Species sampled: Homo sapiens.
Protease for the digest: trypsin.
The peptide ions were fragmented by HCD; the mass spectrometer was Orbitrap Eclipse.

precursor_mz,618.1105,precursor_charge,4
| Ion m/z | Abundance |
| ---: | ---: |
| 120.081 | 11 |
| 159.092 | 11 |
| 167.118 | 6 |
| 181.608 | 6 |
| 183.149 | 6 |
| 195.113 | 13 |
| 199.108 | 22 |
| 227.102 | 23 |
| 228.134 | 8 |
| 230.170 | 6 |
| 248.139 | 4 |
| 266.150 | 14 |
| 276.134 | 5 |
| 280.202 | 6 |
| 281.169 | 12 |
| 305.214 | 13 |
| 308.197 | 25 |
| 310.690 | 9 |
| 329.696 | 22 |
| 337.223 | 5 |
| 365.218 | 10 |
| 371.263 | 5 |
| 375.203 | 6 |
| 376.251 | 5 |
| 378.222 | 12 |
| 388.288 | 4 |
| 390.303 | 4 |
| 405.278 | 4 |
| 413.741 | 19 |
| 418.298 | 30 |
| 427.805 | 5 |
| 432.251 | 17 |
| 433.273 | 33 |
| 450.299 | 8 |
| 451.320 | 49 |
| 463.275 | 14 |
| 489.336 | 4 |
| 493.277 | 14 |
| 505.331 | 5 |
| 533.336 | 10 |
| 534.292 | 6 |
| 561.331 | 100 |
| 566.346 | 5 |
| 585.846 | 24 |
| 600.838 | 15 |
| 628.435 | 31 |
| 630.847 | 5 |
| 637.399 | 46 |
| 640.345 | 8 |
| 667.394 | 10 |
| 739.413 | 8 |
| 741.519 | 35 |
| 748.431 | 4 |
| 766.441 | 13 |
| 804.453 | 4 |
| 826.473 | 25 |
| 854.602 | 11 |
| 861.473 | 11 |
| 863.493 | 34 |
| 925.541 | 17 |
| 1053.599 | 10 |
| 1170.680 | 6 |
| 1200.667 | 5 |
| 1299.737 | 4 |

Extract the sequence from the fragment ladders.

Taking the precursor at m/z 618.1105 with its charge of 4+, we get a neutral mass of 2468.413 Da.

The y ladder begins at 19.018 (water plus a proton) and is read from the C-terminus:
y1 451.320: +432.302 = K(+304.21)
y2 637.399: +186.079 = W
y3 766.441: +129.042 = E
y4 863.493: +97.052 = P
y? 1170.680: +307.187 = a gap, not read here
Taking the last y ion from MH+ leaves 1298.74 = a gap, not read here

b ions in order from the N-terminus, measured from a proton (1.007):
b1 433.273: +432.266 = Q with the terminal +304.21
b2 561.331: +128.058 = Q
b? 826.473: +265.142 = a gap, not read here
b? 925.541: +99.068 = V
b? 1053.599: +128.058 = Q
b? 1200.667: +147.068 = F
b? 1299.737: +99.070 = V

What the steps support is (tmtpro)-QQ<gap 265.142>VQFV<gap 307.187>PEWK(tmtpro); they leave the rest open.

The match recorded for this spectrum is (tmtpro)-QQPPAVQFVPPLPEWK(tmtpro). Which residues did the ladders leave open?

265.142: PPA, 265.143 by calculation
307.187: PPL, 307.190 by calculation
Total: 2468.408 Da calculated, 2468.413 Da from the precursor.

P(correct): 99%
Identified fragments:
* 451.320 = y1
* 637.399 = y2
* 766.441 = y3
* 863.493 = y4
* 432.251 = y4 2+
* 1170.680 = y7
* 585.846 = y7 2+
* 433.273 = b1
* 561.331 = b2
* 826.473 = b5
* 925.541 = b6
* 1053.599 = b7
* 1200.667 = b8
* 1299.737 = b9
* 310.690 = y2-NH3 2+
* 748.431 = y3-H2O
* 405.278 = a1
* 533.336 = a2
* 167.118 = int. PP-CO
* 195.113 = int. PP
* 199.108 = int. PE-CO
* 227.102 = int. PE
* 228.134 = int. VQ
* 248.139 = int. QF-CO
* 266.150 = int. PPA
* 276.134 = int. QF
* 308.197 = int. PPL
* 365.218 = int. PPAV
* 375.203 = int. VQF
* 493.277 = int. PPAVQ
* 534.292 = int. PPLPE
* 640.345 = int. PPAVQF
* 120.081 = F immonium
* 159.092 = W immonium
* 305.214 = intact tag